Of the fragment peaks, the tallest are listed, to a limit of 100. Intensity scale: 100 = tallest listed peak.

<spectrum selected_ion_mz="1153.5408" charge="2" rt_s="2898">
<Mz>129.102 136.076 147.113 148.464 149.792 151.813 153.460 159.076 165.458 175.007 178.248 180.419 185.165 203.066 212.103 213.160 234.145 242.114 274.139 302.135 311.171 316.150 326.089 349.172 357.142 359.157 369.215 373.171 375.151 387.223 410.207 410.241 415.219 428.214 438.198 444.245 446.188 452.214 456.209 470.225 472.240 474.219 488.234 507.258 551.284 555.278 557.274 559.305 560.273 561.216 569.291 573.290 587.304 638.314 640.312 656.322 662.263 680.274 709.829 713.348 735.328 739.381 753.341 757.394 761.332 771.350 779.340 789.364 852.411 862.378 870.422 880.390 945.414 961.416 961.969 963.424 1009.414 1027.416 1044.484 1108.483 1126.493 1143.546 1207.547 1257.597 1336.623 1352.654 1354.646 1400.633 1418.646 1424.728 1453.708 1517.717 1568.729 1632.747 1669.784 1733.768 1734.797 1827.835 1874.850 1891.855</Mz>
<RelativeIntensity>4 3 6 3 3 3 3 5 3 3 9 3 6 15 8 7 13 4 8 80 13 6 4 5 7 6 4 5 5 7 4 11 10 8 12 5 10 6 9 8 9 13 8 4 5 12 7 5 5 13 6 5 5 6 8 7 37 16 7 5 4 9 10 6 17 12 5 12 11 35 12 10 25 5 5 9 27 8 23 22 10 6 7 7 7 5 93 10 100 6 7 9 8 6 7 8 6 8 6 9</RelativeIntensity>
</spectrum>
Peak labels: -
Peptide candidates: none found
Measured neutral mass: 2305.067 Da

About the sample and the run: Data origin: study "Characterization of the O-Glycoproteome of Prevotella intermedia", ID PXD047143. The material is from Prevotella intermedia ATCC 25611 = DSM 20706. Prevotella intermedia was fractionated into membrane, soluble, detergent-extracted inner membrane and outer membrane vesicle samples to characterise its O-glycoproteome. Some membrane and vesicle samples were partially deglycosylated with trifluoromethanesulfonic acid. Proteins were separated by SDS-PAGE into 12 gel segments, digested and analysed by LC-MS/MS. Sample conditions: strain: ATCC 25611. Enzyme used for proteolysis: trypsin. Instrument = Orbitrap Fusion Lumos.